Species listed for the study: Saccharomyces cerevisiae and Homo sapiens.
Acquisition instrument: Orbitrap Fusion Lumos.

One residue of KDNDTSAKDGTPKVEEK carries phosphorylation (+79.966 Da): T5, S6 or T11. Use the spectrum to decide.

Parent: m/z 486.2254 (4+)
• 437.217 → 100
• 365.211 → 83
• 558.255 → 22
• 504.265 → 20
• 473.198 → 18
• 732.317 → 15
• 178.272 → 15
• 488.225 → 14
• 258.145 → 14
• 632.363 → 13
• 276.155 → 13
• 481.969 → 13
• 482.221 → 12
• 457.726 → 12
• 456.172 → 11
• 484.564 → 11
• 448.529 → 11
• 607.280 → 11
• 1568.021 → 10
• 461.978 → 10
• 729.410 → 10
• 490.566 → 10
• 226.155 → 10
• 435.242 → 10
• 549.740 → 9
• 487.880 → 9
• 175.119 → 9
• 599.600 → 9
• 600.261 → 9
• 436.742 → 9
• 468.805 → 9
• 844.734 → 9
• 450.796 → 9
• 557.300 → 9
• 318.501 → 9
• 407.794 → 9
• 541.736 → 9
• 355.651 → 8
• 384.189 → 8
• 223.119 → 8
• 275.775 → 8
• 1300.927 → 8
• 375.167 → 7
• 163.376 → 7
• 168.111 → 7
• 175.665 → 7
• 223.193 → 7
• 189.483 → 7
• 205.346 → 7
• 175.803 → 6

Site = T11; peptide = KDNDTSAKDGT(+79.97)PKVEEK. Evidence: b9 2+ at 488.225, y9 2+ at 541.736 and b7 at 732.317. Fits T11. Does not fit S6. The ions b9 2+ at 488.225, y9 2+ at 541.736 and b7 at 732.317 fit T11 and not T5.

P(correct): 99%
Assigned peaks: 226.155 internal PK | 258.145 y2-H2O | 276.155 y2 | 365.211 y6 2+ | 435.242 y8-H3PO4 2+ | 456.172 b4-NH3 | 473.198 b4 | 481.969 parent-NH3 4+ | 482.221 parent-NH3 4+ 13C | 488.225 b9 2+ | 490.566 y13 3+ | 504.265 y4 | 541.736 y9 2+ | 558.255 b11-H3PO4 2+ | 632.363 y5 | 729.410 y6 | 732.317 b7